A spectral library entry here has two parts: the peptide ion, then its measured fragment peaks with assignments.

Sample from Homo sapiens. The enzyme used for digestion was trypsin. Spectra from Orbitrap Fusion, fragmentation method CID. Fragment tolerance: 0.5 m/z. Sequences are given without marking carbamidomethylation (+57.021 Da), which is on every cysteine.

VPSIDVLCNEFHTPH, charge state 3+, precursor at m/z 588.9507
productMz: 1042.57 | int: 3 | ann: y8 isotope,
productMz: 1041.49 | int: 5 | ann: y8,
productMz: 965.41 | int: 2,
productMz: 961.54 | int: 4,
productMz: 934.50 | int: 3,
productMz: 887.54 | int: 11,
productMz: 886.54 | int: 28,
productMz: 881.46 | int: 3 | ann: y7,
productMz: 877.54 | int: 3,
productMz: 848.71 | int: 3,
productMz: 834.52 | int: 5,
productMz: 833.74 | int: 14 | ann: y14++,
productMz: 825.39 | int: 2,
productMz: 805.13 | int: 15 | ann: b14++,
productMz: 790.49 | int: 4,
productMz: 789.54 | int: 11,
productMz: 786.03 | int: 9,
productMz: 785.23 | int: 27 | ann: y13++,
productMz: 783.53 | int: 3,
productMz: 782.45 | int: 3,
productMz: 776.63 | int: 8,
productMz: 764.36 | int: 4,
productMz: 742.37 | int: 3,
productMz: 741.54 | int: 8 | ann: y12++,
productMz: 728.17 | int: 32,
productMz: 724.41 | int: 3 | ann: b7,
productMz: 691.46 | int: 9,
productMz: 690.44 | int: 35,
productMz: 686.06 | int: 5,
productMz: 685.14 | int: 16 | ann: y11++,
productMz: 679.61 | int: 3,
productMz: 672.39 | int: 3,
productMz: 651.34 | int: 3,
productMz: 633.33 | int: 3,
productMz: 629.92 | int: 6,
productMz: 627.57 | int: 5,
productMz: 603.42 | int: 5,
productMz: 583.83 | int: 5,
productMz: 583.00 | int: 3,
productMz: 580.21 | int: 3,
productMz: 578.10 | int: 5,
productMz: 571.55 | int: 2,
productMz: 566.29 | int: 3,
productMz: 563.31 | int: 4,
productMz: 557.55 | int: 4,
productMz: 556.38 | int: 100 | ann: y14+++,
productMz: 553.93 | int: 2,
productMz: 550.39 | int: 5,
productMz: 537.17 | int: 3,
productMz: 522.17 | int: 4,
productMz: 518.08 | int: 14,
productMz: 492.42 | int: 3,
productMz: 485.81 | int: 4,
productMz: 453.28 | int: 9,
productMz: 435.18 | int: 5,
productMz: 425.11 | int: 4,
productMz: 361.32 | int: 3,
productMz: 354.16 | int: 9 | ann: y3,
productMz: 336.16 | int: 5 | ann: y3-H2O,
productMz: 257.06 | int: 5,
productMz: 253.14 | int: 2 | ann: y2,
productMz: 248.17 | int: 5,
productMz: 187.12 | int: 3,
productMz: 185.15 | int: 3
Probability correct: 0.99

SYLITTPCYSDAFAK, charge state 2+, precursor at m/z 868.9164
productMz: 1375.70 | int: 4,
productMz: 1374.65 | int: 12 | ann: y12 isotope,
productMz: 1373.60 | int: 11 | ann: y12,
productMz: 1262.68 | int: 18,
productMz: 1261.66 | int: 50,
productMz: 1260.62 | int: 49 | ann: y11,
productMz: 1224.70 | int: 6,
productMz: 1161.57 | int: 12,
productMz: 1160.56 | int: 30,
productMz: 1159.62 | int: 28 | ann: y10,
productMz: 1060.50 | int: 24,
productMz: 1059.52 | int: 75 | ann: y9 isotope,
productMz: 1058.53 | int: 100 | ann: y9,
productMz: 1057.91 | int: 8,
productMz: 1037.31 | int: 4,
productMz: 1031.66 | int: 4,
productMz: 1013.51 | int: 3,
productMz: 991.46 | int: 4,
productMz: 962.37 | int: 5,
productMz: 930.63 | int: 3,
productMz: 863.33 | int: 3,
productMz: 860.23 | int: 8 | ann: prec-H2O++,
productMz: 852.05 | int: 8,
productMz: 851.07 | int: 11,
productMz: 842.43 | int: 3,
productMz: 836.84 | int: 4,
productMz: 805.42 | int: 4,
productMz: 801.39 | int: 5 | ann: y7,
productMz: 771.50 | int: 6,
productMz: 750.44 | int: 4,
productMz: 746.46 | int: 4,
productMz: 745.38 | int: 6,
productMz: 744.22 | int: 4,
productMz: 712.29 | int: 4,
productMz: 679.21 | int: 7,
productMz: 677.88 | int: 4,
productMz: 673.64 | int: 4,
productMz: 662.36 | int: 4,
productMz: 661.36 | int: 11 | ann: b6-H2O,
productMz: 643.44 | int: 9,
productMz: 624.33 | int: 4,
productMz: 580.77 | int: 7,
productMz: 578.37 | int: 9 | ann: b5,
productMz: 571.93 | int: 3,
productMz: 560.29 | int: 4 | ann: b5-H2O,
productMz: 556.14 | int: 3,
productMz: 548.31 | int: 9,
productMz: 530.47 | int: 6,
productMz: 529.74 | int: 11 | ann: y9++,
productMz: 526.29 | int: 8,
productMz: 477.24 | int: 10 | ann: b4,
productMz: 465.28 | int: 5,
productMz: 456.33 | int: 3,
productMz: 449.28 | int: 3 | ann: a4,
productMz: 447.24 | int: 4,
productMz: 437.29 | int: 4,
productMz: 436.28 | int: 5 | ann: y4,
productMz: 435.24 | int: 4,
productMz: 365.25 | int: 8 | ann: y3,
productMz: 364.16 | int: 43 | ann: b3,
productMz: 328.21 | int: 3,
productMz: 252.01 | int: 5,
productMz: 251.07 | int: 20 | ann: b2,
productMz: 223.15 | int: 9 | ann: a2
Probability correct: 0.99

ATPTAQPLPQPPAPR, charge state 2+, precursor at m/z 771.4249
productMz: 1172.68 | int: 6,
productMz: 1171.71 | int: 7,
productMz: 1101.64 | int: 14,
productMz: 1100.65 | int: 16 | ann: y10,
productMz: 1094.63 | int: 6,
productMz: 1093.73 | int: 6,
productMz: 1034.79 | int: 6,
productMz: 1009.82 | int: 8,
productMz: 974.64 | int: 21,
productMz: 973.59 | int: 73 | ann: y9 isotope,
productMz: 972.59 | int: 100 | ann: y9,
productMz: 946.61 | int: 6,
productMz: 945.57 | int: 10,
productMz: 944.64 | int: 8,
productMz: 932.75 | int: 7,
productMz: 931.92 | int: 8,
productMz: 913.34 | int: 6,
productMz: 910.70 | int: 7,
productMz: 909.76 | int: 10,
productMz: 908.62 | int: 7,
productMz: 897.62 | int: 8,
productMz: 896.54 | int: 8,
productMz: 880.50 | int: 6,
productMz: 875.55 | int: 6 | ann: y8,
productMz: 859.22 | int: 11,
productMz: 816.52 | int: 7,
productMz: 815.59 | int: 9,
productMz: 791.62 | int: 33,
productMz: 782.59 | int: 7,
productMz: 767.39 | int: 8,
productMz: 766.10 | int: 16,
productMz: 763.47 | int: 18,
productMz: 762.55 | int: 31,
productMz: 760.70 | int: 5,
productMz: 759.53 | int: 6,
productMz: 756.23 | int: 5,
productMz: 751.98 | int: 8,
productMz: 740.83 | int: 6,
productMz: 736.45 | int: 11,
productMz: 730.57 | int: 7,
productMz: 729.73 | int: 16,
productMz: 724.16 | int: 6,
productMz: 723.17 | int: 7,
productMz: 713.57 | int: 7,
productMz: 686.46 | int: 25,
productMz: 685.65 | int: 88 | ann: y13++,
productMz: 677.51 | int: 8,
productMz: 676.66 | int: 8,
productMz: 659.86 | int: 6,
productMz: 658.89 | int: 5,
productMz: 658.09 | int: 10,
productMz: 608.38 | int: 6,
productMz: 571.50 | int: 11,
productMz: 570.35 | int: 12 | ann: b6,
productMz: 553.29 | int: 6,
productMz: 552.27 | int: 13 | ann: b6-H2O,
productMz: 538.32 | int: 7,
productMz: 537.33 | int: 13 | ann: y5,
productMz: 472.67 | int: 7,
productMz: 453.98 | int: 7,
productMz: 424.24 | int: 9 | ann: b5-H2O,
productMz: 399.27 | int: 6,
productMz: 398.25 | int: 19,
productMz: 272.23 | int: 6 | ann: y2
Probability correct: 0.99

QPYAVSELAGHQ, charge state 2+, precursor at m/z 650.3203
productMz: 1136.65 | int: 2,
productMz: 1076.53 | int: 1,
productMz: 1075.54 | int: 6,
productMz: 1074.57 | int: 6 | ann: y10,
productMz: 999.54 | int: 4,
productMz: 998.56 | int: 5 | ann: b10-H2O,
productMz: 941.60 | int: 2,
productMz: 912.58 | int: 3,
productMz: 911.56 | int: 3 | ann: y9,
productMz: 871.44 | int: 2 | ann: b8-NH3,
productMz: 842.43 | int: 2,
productMz: 841.50 | int: 9,
productMz: 840.53 | int: 11 | ann: y8,
productMz: 743.36 | int: 3,
productMz: 742.39 | int: 20 | ann: y7 isotope,
productMz: 741.39 | int: 33 | ann: y7,
productMz: 740.18 | int: 1,
productMz: 724.33 | int: 1,
productMz: 655.37 | int: 2,
productMz: 654.36 | int: 3 | ann: y6,
productMz: 643.33 | int: 2,
productMz: 642.43 | int: 18,
productMz: 641.68 | int: 100 | ann: prec-H2O++,
productMz: 633.46 | int: 4,
productMz: 632.83 | int: 6,
productMz: 632.21 | int: 2,
productMz: 629.35 | int: 2,
productMz: 612.15 | int: 1,
productMz: 611.26 | int: 1,
productMz: 602.05 | int: 4,
productMz: 601.27 | int: 1,
productMz: 595.38 | int: 2,
productMz: 586.94 | int: 1,
productMz: 586.25 | int: 1,
productMz: 580.33 | int: 1,
productMz: 577.60 | int: 4,
productMz: 569.40 | int: 2,
productMz: 568.62 | int: 6,
productMz: 555.28 | int: 1,
productMz: 554.57 | int: 4,
productMz: 543.23 | int: 4,
productMz: 542.32 | int: 6 | ann: b5-NH3,
productMz: 538.33 | int: 2,
productMz: 526.36 | int: 2 | ann: y5 isotope,
productMz: 525.32 | int: 4 | ann: y5,
productMz: 515.26 | int: 3,
productMz: 514.35 | int: 4,
productMz: 444.25 | int: 7 | ann: b4-NH3 isotope,
productMz: 443.25 | int: 19 | ann: b4-NH3,
productMz: 442.39 | int: 1,
productMz: 416.19 | int: 2,
productMz: 415.29 | int: 3,
productMz: 413.24 | int: 1 | ann: y4 isotope,
productMz: 412.22 | int: 4 | ann: y4,
productMz: 373.14 | int: 3 | ann: b3-NH3 isotope,
productMz: 372.18 | int: 7 | ann: b3-NH3,
productMz: 371.43 | int: 1,
productMz: 344.19 | int: 3,
productMz: 341.22 | int: 6 | ann: y3,
productMz: 284.20 | int: 3 | ann: y2,
productMz: 235.08 | int: 2,
productMz: 208.24 | int: 2 | ann: b2-H2O,
productMz: 147.17 | int: 1,
productMz: 136.10 | int: 3 | ann: Imm-Y
Probability correct: 0.99